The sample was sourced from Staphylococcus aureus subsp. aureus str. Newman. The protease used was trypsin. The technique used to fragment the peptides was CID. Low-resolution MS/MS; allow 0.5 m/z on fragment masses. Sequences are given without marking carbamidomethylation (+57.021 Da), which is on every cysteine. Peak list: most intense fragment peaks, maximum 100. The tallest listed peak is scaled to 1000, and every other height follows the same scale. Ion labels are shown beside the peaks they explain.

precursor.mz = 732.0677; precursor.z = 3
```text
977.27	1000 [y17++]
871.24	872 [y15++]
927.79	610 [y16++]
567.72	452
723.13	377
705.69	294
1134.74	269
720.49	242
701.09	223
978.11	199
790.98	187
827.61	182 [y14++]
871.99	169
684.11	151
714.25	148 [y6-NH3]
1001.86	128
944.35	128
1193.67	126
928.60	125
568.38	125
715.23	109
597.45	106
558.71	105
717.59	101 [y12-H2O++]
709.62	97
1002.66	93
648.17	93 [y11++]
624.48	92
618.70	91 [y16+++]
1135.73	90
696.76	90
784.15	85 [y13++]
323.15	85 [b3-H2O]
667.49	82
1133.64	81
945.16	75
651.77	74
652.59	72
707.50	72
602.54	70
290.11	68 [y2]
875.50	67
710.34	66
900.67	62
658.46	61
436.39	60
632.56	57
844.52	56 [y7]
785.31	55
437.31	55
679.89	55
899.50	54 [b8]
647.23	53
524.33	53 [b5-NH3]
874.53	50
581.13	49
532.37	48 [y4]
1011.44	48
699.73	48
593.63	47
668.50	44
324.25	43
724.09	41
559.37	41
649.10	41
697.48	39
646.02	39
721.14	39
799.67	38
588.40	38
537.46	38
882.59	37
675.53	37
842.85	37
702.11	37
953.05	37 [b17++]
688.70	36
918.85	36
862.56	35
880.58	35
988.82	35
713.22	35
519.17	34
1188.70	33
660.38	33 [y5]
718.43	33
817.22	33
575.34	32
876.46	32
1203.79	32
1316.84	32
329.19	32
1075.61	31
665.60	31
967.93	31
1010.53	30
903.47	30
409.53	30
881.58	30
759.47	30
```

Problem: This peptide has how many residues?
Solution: Length: 19 residues.

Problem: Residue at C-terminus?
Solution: Arginine, R.

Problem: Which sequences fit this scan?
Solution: {"QIVISSDRPPKEIAQLEDR": 0.99}